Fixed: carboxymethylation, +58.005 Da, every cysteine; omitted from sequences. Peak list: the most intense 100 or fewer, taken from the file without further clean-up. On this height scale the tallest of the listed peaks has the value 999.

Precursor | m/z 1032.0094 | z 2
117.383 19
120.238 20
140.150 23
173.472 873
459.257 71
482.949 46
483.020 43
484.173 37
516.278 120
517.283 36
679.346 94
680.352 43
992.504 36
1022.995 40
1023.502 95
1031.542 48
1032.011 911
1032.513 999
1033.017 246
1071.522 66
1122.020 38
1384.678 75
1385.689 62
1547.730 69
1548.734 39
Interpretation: [Formyl]-TFLRPSPEDEAIYGPNTK
Certainty: 20%
Competing matches: TFLRPS[Formyl]PEDEAIYGPNTK - 10%; other - 70%
The doubt is over which residue is modified.
Precursor neutral mass: 2062.004 Da
Matched peaks for the first candidate: 459.26 (y4), 516.28 (y5), 517.28 (y5 isotope), 679.35 (y6), 680.35 (y6 isotope), 992.50 (y9), 1023.00 (precursor-18^2), 1023.50 (precursor-17^2), 1032.01 (precursor^2), 1032.51 (precursor^2 isotope), 1033.02 (precursor^2 2nd isotope), 1071.52 (b9), 1384.68 (b12), 1385.69 (b12 isotope), 1547.73 (b13), 1548.73 (b13 isotope)

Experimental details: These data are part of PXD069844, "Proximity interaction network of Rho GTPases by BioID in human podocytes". The origin of the sample is Homo sapiens. Sample conditions: material: immortalized podocytes, streptavidin pulldown; treatment: BioID bait Rac1; genotype: nucleotide-free mutant. Proteolysis was carried out with trypsin. The mass spectrometer was Orbitrap Fusion.